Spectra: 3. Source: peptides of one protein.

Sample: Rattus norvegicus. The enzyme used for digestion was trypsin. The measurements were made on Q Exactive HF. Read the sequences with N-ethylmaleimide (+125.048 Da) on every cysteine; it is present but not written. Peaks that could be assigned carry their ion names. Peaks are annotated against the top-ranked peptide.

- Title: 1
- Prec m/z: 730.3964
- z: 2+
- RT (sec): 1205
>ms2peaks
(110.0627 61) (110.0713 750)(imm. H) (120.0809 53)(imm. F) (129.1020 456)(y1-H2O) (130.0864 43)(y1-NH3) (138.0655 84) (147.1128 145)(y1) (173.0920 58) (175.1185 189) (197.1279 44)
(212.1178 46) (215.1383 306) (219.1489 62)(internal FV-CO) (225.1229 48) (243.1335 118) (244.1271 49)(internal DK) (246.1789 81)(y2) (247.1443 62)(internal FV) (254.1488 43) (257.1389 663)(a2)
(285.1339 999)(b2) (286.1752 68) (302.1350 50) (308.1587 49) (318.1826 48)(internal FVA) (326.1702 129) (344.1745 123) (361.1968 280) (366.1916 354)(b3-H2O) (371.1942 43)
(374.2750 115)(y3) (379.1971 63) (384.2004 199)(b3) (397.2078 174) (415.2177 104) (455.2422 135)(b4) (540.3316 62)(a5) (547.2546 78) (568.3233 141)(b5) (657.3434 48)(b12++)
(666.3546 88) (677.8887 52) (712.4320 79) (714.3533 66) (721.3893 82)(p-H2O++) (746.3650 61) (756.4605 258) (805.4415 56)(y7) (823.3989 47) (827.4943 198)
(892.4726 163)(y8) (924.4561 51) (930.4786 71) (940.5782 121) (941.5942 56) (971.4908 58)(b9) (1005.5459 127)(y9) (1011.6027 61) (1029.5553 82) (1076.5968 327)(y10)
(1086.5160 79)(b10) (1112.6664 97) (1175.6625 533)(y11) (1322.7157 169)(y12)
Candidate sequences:
1. HFVALSTNTDKVK (confidence 0.99)

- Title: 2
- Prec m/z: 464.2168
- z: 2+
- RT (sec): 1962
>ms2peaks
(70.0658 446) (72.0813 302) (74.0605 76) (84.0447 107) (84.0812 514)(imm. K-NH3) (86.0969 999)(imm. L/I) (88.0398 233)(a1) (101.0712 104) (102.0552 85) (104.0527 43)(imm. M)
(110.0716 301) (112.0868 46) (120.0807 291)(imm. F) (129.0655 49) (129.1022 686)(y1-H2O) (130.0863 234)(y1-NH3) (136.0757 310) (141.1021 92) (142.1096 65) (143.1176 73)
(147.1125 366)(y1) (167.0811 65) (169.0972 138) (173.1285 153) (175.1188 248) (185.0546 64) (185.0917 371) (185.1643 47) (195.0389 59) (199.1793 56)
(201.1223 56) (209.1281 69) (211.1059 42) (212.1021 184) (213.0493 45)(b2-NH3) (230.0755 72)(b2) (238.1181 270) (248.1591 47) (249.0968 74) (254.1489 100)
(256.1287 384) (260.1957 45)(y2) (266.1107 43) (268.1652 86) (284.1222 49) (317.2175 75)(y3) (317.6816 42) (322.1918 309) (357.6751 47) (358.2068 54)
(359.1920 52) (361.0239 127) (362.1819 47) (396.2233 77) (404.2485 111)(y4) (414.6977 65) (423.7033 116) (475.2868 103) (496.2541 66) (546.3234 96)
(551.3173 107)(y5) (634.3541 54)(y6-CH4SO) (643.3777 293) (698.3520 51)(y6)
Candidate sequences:
1. DNM(+15.99)FSGLK (confidence 0.99)

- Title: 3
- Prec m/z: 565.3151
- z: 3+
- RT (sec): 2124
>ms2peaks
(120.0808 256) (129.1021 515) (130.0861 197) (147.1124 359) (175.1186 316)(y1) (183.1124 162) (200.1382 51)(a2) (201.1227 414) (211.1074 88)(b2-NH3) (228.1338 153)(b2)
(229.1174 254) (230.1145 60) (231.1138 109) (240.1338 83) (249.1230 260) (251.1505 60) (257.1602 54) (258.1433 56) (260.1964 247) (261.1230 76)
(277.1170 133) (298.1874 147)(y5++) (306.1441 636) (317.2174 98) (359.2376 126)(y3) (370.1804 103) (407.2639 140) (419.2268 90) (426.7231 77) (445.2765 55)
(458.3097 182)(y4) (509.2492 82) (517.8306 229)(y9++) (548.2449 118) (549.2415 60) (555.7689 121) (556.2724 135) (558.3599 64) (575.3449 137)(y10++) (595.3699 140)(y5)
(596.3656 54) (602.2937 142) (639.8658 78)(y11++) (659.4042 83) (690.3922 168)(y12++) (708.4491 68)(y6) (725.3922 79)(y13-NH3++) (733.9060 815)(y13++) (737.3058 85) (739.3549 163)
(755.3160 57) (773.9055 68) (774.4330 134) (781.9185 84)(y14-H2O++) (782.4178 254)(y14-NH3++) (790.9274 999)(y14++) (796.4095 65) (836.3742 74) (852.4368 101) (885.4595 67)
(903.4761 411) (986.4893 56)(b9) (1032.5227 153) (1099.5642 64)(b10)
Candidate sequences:
1. INSTEDRAVLHVALR (confidence 0.99)
Likely interfering peptide: EFLHCVQK [z=2] - y1 = 147.1124, b2 = 277.1170, y4 = 602.2937, y5 = 739.3549, b5 = 755.3160, y6 = 852.4368

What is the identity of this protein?
Glucose-6-phosphate isomerase (Gpi, Q6P6V0).

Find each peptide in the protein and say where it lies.
DNMFSGLK (82-89), INSTEDRAVLHVALR (90-104), HFVALSTNTDKVK (242-254).

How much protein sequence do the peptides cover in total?
They account for 36 of the protein's 558 residues (6%).